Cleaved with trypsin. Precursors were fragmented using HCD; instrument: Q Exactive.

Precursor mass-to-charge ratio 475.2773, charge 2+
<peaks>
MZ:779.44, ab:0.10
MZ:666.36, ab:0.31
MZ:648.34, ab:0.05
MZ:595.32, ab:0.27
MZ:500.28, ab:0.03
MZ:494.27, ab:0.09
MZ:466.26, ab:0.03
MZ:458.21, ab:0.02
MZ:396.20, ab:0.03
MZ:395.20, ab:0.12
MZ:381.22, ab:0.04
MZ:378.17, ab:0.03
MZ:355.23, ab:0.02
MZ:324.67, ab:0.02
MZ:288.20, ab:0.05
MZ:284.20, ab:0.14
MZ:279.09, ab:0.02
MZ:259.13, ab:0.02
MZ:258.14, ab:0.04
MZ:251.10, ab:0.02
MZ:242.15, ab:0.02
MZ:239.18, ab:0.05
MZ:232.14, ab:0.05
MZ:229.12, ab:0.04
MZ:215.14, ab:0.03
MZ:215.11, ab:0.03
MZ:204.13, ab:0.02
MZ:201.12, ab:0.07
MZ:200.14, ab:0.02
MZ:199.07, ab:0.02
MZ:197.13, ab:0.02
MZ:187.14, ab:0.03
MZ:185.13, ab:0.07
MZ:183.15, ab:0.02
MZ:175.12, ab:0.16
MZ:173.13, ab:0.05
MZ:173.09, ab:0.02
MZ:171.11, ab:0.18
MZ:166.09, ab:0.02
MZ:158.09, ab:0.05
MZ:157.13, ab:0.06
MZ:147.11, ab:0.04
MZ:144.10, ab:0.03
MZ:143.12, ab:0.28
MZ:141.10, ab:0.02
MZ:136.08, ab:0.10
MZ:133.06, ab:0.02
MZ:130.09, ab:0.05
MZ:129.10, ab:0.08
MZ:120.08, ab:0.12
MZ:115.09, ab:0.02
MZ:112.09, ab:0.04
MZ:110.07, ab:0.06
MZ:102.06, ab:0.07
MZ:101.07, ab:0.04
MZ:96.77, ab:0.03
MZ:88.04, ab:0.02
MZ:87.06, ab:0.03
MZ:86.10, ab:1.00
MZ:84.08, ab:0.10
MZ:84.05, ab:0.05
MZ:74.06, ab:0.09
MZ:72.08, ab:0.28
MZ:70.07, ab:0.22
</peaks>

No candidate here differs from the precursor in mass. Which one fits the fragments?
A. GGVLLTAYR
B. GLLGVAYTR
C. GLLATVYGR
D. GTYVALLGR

Pick C, GLLATVYGR. Matched fragment ions of the b and y series: 1 for A, 5 for B, 10 for C and 2 for D.

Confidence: 99%
What each peak is: {"72.08": "imm. V", "74.06": "imm. T", "86.10": "imm. L/I", "112.09": "imm. R-NH3", "136.08": "imm. Y", "143.12": "a(2)", "157.13": "LA-CO internal", "158.09": "y(1)-NH3", "171.11": "b(2)", "173.09": "AT internal", "173.13": "TV-CO internal", "175.12": "y(1)", "185.13": "LA internal", "201.12": "TV internal", "215.11": "y(2)-NH3", "232.14": "y(2)", "284.20": "b(3)", "324.67": "y(6)-H2O^2", "355.23": "b(4)", "381.22": "y(7)-H2O^2", "395.20": "y(3)", "494.27": "y(4)", "595.32": "y(5)", "648.34": "y(6)-H2O", "666.36": "y(6)", "779.44": "y(7)"}